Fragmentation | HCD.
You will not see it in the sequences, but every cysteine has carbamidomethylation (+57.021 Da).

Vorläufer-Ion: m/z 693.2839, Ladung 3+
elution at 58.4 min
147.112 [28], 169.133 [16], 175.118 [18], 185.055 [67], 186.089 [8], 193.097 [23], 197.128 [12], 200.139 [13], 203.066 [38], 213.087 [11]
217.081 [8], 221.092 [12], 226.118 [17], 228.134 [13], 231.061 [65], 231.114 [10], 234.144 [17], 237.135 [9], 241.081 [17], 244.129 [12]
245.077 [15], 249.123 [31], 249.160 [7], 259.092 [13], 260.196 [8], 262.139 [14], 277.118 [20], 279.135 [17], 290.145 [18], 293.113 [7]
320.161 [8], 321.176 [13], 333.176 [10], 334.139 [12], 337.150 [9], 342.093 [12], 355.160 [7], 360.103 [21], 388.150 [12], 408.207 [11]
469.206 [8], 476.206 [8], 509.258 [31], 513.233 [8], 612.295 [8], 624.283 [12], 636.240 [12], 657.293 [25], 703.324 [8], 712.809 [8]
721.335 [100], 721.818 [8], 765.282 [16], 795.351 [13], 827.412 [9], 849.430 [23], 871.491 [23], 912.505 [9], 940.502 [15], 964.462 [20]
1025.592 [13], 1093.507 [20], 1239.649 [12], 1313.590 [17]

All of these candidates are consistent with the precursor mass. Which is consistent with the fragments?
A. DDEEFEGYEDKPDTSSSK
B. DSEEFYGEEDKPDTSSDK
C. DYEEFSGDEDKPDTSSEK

Answer: A

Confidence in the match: 99%
Fragment ions:
* 147.11 = y1
* 193.10 = GY-CO internal
* 203.07 = a2
* 213.09 = PD internal
* 217.08 = DT internal
* 221.09 = GY internal
* 231.06 = b2
* 234.14 = y2
* 241.08 = EE-H2O internal
* 244.13 = DK internal
* 245.08 = DE internal
* 249.12 = EF-CO internal
* 259.09 = EE internal
* 277.12 = EF internal
* 293.11 = YE internal
* 321.18 = y3
* 334.14 = FEG internal
* 342.09 = b3-H2O
* 360.10 = b3
* 408.21 = y4
* 509.26 = y5
* 624.28 = y6
* 657.29 = y12^2
* 703.32 = y7-H2O
* 712.81 = y13-H2O^2
* 721.34 = y7
* 721.82 = y13^2
* 795.35 = y14^2
* 849.43 = y8
* 964.46 = y9
* 1093.51 = y10
* 1313.59 = y12